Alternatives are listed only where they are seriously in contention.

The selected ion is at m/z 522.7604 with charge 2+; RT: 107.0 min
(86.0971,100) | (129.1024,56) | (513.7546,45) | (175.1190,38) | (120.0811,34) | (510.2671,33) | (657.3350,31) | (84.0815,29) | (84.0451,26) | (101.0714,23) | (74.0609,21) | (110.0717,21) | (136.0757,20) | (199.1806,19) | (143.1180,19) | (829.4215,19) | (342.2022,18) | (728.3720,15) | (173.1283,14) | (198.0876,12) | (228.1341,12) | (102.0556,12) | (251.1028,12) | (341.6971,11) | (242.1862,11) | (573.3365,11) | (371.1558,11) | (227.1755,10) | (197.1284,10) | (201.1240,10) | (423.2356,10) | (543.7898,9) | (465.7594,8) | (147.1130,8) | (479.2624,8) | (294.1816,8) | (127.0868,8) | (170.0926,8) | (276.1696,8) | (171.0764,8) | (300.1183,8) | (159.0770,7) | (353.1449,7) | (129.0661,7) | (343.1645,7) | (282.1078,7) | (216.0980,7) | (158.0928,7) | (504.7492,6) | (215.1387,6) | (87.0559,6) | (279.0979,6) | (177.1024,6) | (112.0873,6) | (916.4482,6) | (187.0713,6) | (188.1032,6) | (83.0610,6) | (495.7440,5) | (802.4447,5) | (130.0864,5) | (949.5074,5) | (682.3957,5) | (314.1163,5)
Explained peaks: {"175.1190": "y1 +R", "276.1696": "y2 +T", "423.2356": "y3 +F", "510.2671": "y4 +S", "657.3350": "y5 +F", "728.3720": "y6 +A", "829.4215": "y7 +T", "916.4482": "y8 +S", "216.0980": "b2 +QS", "158.0928": "y1-NH3", "198.0876": "b2-H2O", "300.1183": "b3-NH3", "371.1558": "b4-NH3", "101.0714": "a1", "188.1032": "a2", "513.7546": "precursor-H2O^2+", "74.0609": "imm. T", "84.0451": "imm. Q-NH3", "112.0873": "imm. R-NH3", "120.0811": "imm. F"}
Candidate peptides:
#1 QSTAFSFTR: 0.99
Mods: none | Precursor mass error: +2.5 ppm | Explained intensity: 39% | Backbone bonds with an ion: 8 of 8 | Measured neutral mass: 1043.506 Da | Order taken from the database: none

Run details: The study examines how naturally resistant marine Synechococcus cyanobacteria resist infection by specialist and generalist cyanophages, and whether resistance acts outside the cell (blocking entry) or inside it (arrest during infection). Proteomics was run on cyanobacterial cultures infected with cyanophages, plus an uninfected culture. Sample conditions: organism: Synechococcus; treatment: cyanophage infection. Proteins were digested with trypsin. MS instrument: Q Exactive | fragmentation: HCD.